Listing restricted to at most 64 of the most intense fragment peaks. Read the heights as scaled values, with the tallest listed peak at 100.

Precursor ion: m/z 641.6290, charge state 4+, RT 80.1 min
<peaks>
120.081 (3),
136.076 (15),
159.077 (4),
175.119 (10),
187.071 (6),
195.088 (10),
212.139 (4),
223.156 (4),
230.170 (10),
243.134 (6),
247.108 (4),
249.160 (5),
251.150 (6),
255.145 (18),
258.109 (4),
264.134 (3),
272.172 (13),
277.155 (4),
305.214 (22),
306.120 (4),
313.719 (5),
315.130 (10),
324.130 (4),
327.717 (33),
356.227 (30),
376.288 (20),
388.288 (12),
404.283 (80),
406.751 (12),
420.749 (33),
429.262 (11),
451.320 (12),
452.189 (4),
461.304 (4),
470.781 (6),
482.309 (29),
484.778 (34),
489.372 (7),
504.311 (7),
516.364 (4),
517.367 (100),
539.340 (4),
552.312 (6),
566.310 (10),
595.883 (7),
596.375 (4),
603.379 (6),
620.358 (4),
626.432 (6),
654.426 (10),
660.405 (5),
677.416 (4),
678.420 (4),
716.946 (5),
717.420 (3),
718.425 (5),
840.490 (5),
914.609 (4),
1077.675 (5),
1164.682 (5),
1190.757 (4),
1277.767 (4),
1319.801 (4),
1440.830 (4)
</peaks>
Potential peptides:
1. (+304.21)-VLHGEQYLELYK(+304.21)PLPR: 99%
Formula: C108[13C]14H193N25[15N]4O30
Theoretical neutral mass: 2562.4819 Da
Mass error: +1.9 ppm
Explained intensity: 80%
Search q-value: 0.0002
Protein: Peroxisomal multifunctional enzyme type 2 (Hsd17b4, P97852)
Residues: 403-418
Precursor neutral mass: 2562.487 Da
Order taken from the database: P13-L14
Marked peaks: imm(Y) 136.076; int(GE-CO) 159.077; y1 175.119; int(GE) 187.071; int(HG) 195.088; int(LH-CO) 223.156; int(LE) 243.134; int(YL-CO) 249.160; int(LH) 251.150; y2-NH3 255.145; int(EQ) 258.109; y2 272.172; int(YL) 277.155; whole tag 305.214; int(HGE-H2O) 306.120; int(GEQ) 315.130; int(HGE) 324.130; b3^2 327.717; b4^2 356.227; a1 376.288; b1 404.283; b5^2 420.749; int(HGEQ) 452.189; y4 482.309; b6^2 484.778; a2 489.372; b2 517.367; y6^2 539.340; b7^2 566.310; y7^2 595.883; int(YK(+304.21)) 596.375; a3 626.432; b3 654.426; y8^2 660.405; y9^2 716.946; b5 840.490; y5 914.609; y6 1077.675; y7 1190.757; y8 1319.801

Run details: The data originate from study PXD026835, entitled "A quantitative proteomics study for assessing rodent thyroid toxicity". This sample is of Rattus norvegicus origin. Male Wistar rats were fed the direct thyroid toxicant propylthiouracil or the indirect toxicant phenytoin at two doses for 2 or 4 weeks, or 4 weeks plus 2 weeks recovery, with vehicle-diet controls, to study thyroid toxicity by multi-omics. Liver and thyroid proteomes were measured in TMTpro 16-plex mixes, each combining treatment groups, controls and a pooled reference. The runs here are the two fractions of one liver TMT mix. The sample: strain: Wistar (RjHan:WI), male; material: liver; fraction: 1. Digestion protease: trypsin. Which instrument and fragmentation? Q Exactive HF and HCD.